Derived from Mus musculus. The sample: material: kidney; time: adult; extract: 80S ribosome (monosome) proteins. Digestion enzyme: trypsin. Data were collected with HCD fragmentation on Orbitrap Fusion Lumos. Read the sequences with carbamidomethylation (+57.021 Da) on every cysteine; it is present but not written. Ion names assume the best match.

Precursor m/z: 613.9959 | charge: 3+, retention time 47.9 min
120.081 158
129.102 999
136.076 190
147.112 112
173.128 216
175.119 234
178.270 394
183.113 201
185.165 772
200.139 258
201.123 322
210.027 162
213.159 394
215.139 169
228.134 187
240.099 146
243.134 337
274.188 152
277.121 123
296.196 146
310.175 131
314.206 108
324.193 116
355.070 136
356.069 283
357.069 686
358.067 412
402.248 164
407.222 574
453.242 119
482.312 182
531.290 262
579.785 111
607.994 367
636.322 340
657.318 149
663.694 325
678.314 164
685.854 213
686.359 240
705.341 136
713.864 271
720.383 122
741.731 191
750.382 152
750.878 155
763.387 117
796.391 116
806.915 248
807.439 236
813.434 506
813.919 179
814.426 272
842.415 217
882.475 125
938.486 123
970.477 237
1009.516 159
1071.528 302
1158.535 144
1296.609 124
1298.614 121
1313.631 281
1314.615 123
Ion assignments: 120.081 [immonium F], 129.102 [y1-H2O], 147.112 [y1], 200.139 [a2], 228.134 [b2], 324.193 [b3-NH3], 407.222 [y6^2], 579.785 [y9^2], 607.994 [parent-H2O^3], 636.322 [y10^2], 685.854 [y11^2], 686.359 [y11^2 M+1], 750.382 [y12^2], 750.878 [y12^2 M+1], 806.915 [y13^2], 813.434 [y6], 1009.516 [b9-H2O]
Candidates: {"QVIEVLETDPHFREK": "90%"}
Precursor error: +7.2 ppm | Intensity explained: 32% | Protein: Nucleobindin-2 (Nucb2, P81117) | Taxon: Mus musculus | Precursor neutral mass: 1838.966 Da